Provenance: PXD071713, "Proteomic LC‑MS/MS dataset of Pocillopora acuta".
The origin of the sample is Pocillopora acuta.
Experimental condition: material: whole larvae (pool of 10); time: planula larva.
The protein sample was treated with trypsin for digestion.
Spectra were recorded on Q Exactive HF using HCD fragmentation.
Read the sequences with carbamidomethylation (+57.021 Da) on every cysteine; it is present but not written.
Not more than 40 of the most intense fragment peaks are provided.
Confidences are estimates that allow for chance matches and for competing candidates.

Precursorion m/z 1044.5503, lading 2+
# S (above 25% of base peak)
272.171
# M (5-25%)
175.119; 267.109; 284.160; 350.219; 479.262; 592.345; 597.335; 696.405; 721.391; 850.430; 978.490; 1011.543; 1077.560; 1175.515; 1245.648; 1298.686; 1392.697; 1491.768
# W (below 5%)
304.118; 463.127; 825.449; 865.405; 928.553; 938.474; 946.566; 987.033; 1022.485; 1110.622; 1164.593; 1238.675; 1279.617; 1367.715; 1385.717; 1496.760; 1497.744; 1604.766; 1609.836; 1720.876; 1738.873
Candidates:
#1 IVHELEEQVSVEVPIDPR | confident
Modified residues: none | Molecular formula: C92H150N24O31 | Intensity explained: 83% | Cleavages seen: 14 of 17 | Protein: K Homology domain-containing protein (PMEA_00017153, A0AAU9VSH4) | Location: 1129-1146 | Neutral mass: 2087.086 Da | Order taken from the database: I1-V2, P14-D16
Peak annotations: 175.12 is y1; 267.11 is int HE; 272.17 is y2; 350.22 is b3; 479.26 is b4; 592.35 is b5; 597.34 is y5; 696.41 is y6; 721.39 is b6; 825.45 is y7; 850.43 is b7; 938.47 is y16++; 978.49 is b8; 1011.54 is y9; 1077.56 is b9; 1110.62 is y10; 1164.59 is b10; 1238.68 is y11; 1245.65 is b11-H2O; 1367.72 is y12; 1392.70 is b12; 1491.77 is b13; 1496.76 is y13; 1609.84 is y14; 1720.88 is y15-H2O; 1738.87 is y15